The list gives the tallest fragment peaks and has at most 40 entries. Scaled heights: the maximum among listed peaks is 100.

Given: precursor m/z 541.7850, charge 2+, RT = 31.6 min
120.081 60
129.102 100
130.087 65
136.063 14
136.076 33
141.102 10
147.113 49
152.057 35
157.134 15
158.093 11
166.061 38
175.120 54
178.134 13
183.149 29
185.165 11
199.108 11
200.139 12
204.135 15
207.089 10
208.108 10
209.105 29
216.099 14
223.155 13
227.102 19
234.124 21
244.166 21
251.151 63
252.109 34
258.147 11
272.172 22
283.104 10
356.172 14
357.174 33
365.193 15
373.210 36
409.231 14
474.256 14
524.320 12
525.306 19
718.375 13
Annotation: 147.113 -> y1, 373.210 -> y3, 474.256 -> y4, 718.375 -> y6, 251.151 -> b2, 365.193 -> b3, 129.102 -> y1-H2O, 130.087 -> y1-NH3, 258.147 -> y2-H2O, 223.155 -> a2, 120.081 -> imm(F)
Likeliest peptide: IHNPFTPEK, firm, 99%
Formula: C50H75N13O14; Precursor error: -0.2 ppm; Matched intensity: 43%; Source protein: Methyltransferase domain-containing protein (PMI0812, B4ET81); Taxon: Proteus mirabilis; Precursor neutral mass: 1081.555 Da

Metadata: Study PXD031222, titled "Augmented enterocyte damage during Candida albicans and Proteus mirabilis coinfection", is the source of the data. Organisms in this study: Candida albicans and Proteus mirabilis HI4320. The sample: strain: HI4320; medium: KBM cell culture medium; treatment: none (unconditioned medium); time: 5 h. Cleavage enzyme: trypsin. Source instrument: Q Exactive HF.